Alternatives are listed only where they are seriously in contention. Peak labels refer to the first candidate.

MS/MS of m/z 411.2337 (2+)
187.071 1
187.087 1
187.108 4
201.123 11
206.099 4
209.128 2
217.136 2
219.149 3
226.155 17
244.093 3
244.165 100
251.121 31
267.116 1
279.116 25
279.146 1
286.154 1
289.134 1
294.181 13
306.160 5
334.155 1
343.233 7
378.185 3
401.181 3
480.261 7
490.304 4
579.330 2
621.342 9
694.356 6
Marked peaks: y2 +PK (244.165), y3 +V (343.233), y4 +F (490.304), y5 +M (621.342), b2 +SI (201.123), y2-H2O (226.155), MF-CO internal (251.121), MF internal (279.116), MFV internal (378.185)
Ranked matches:
1) SIMFVPK (confidence 0.99)
Modifications: none | Calculated mass: 820.4517 Da | Mass error: +1.4 ppm | Intensity explained: 77% | Bond coverage: 4 of 6 | Source protein: Heat shock protein 83-1 (LMXM_32_0312, E9B3L2) | Protein positions: 311-317 | Species: Leishmania mexicana | Residues whose order the peaks leave open: S1-I2, P6-K7

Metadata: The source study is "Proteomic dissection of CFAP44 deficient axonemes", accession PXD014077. Taxonomy: Leishmania mexicana MHOM/GT/2001/U1103. The study asks how loss of the axonemal protein CFAP44 changes the protein composition of the Leishmania mexicana flagellar axoneme. Flagellar skeletons were purified from CFAP44 knockout promastigotes and the parental Cas9 T7 line and compared by label-free quantitative proteomics. Recorded for this sample: strain: MHOM/GT/2001/U1103 Cas9 T7; material: flagellar skeletons (axonemes) of promastigotes; genotype: parental (Cas9 T7); extract: detergent- and salt-insoluble flagellar skeleton fraction. Enzymatic digestion was performed using trypsin. For these measurements the instrument was Q Exactive and fragmentation was done by HCD.